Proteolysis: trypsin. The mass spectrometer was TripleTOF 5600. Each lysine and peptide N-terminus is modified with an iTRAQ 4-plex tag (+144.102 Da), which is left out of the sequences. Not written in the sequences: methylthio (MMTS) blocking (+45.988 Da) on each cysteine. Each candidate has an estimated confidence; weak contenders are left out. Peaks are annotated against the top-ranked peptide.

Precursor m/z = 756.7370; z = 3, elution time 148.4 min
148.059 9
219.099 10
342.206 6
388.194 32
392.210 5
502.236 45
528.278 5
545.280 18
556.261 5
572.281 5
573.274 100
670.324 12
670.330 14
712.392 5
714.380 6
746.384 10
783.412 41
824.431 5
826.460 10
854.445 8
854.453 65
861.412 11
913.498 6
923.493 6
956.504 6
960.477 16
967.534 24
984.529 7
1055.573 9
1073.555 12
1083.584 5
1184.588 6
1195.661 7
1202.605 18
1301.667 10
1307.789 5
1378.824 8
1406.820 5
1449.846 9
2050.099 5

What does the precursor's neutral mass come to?
First m/z − 1.00728, then × 3: 2267.189 Da.

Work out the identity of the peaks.
148.059 → y1
219.099 → y2
746.384 → y7
861.412 → y8
960.477 → y9
1073.555 → y10
1202.605 → y11
1301.667 → y12
388.194 → b3
502.236 → b4
573.274 → b5
670.330 → b6
783.412 → b7
854.445 → b8
967.534 → b9
1195.661 → b11
2050.099 → b19
528.278 → y10-H2O 2+
1184.588 → y11-H2O
545.280 → a5
826.460 → a8

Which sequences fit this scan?
AGDNAPLAIVELVDRQTAAAE [almost certain, 99%]

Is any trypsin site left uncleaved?
Missed cleavages: 1; C-terminal to R15.

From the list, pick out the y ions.
y1, y2, y7, y8, y9, y10, y11 and y12.